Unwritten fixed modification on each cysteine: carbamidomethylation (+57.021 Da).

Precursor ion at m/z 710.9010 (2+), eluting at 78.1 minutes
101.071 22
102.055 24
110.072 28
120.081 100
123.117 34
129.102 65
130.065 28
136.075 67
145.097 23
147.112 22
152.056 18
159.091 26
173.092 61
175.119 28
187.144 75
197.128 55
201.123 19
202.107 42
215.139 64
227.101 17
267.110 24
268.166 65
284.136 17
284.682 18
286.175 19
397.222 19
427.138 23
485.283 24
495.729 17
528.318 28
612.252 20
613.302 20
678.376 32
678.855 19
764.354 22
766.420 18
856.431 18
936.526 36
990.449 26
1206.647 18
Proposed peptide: LTAAQAVTHPWLL (leaning)
Precursor neutral mass: 1419.787 Da
Matched peaks:
- 528.318: y4
- 766.420: y6
- 936.526: y8
- 1206.647: y11
- 215.139: b2
- 286.175: b3
- 197.128: b2-H2O
- 268.166: b3-H2O
- 187.144: a2
- 397.222: PWL internal
- 101.071: imm Q
- 110.072: imm H
- 159.091: imm W

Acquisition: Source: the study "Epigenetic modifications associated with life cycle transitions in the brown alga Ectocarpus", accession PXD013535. Organism: Ectocarpus siliculosus. Conditions of this sample: strain: Ec32; material: histones from isolated nuclei; extract: acid-extracted histones, SDS-PAGE gel band, protease digest. Peptides were generated by digestion with trypsin. Which instrument and fragmentation? Q Exactive HF-X and HCD.